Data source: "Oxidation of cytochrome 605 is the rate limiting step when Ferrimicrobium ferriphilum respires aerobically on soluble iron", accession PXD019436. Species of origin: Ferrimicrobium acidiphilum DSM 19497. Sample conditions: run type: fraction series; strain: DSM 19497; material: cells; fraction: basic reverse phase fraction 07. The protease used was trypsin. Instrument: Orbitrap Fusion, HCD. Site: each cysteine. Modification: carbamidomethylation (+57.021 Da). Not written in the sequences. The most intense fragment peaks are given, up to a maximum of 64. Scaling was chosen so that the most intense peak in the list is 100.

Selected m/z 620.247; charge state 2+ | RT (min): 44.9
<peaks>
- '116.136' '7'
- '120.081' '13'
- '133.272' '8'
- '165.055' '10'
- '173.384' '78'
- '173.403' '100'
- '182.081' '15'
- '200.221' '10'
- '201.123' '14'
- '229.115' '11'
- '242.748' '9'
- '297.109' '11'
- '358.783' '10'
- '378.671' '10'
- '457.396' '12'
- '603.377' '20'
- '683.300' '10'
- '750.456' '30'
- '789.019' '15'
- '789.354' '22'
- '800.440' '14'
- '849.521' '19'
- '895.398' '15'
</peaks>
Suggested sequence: unidentified
Measured neutral mass: 1238.479 Da